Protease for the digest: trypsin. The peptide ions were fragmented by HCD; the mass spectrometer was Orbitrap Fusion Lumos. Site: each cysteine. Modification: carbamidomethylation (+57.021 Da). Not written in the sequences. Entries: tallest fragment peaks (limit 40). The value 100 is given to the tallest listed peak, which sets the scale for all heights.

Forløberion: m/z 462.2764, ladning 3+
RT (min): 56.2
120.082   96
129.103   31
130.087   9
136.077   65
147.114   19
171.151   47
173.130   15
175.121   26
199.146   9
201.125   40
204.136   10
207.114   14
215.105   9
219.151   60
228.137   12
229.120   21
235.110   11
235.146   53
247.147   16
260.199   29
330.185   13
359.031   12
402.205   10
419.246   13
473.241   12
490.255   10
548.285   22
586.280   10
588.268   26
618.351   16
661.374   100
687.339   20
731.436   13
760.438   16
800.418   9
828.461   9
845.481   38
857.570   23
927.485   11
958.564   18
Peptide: VVDLINIKDDLK
Certainty: 99%
PTMs: none
Calculated monoisotopic mass: 1383.7973 Da
Error: +7.2 ppm
Share of listed intensity explained: 24%
Cleavages seen: 8 of 11
Precursor neutral mass: 1383.807 Da
Residues the ladder does not order: D3-L4
Matched peaks:
129.10	y1-H2O
130.09	y1-NH3
147.11	y1
171.15	a2
199.15	b2
260.20	y2
490.26	y4
618.35	y5
731.44	y6
845.48	y7
958.56	y8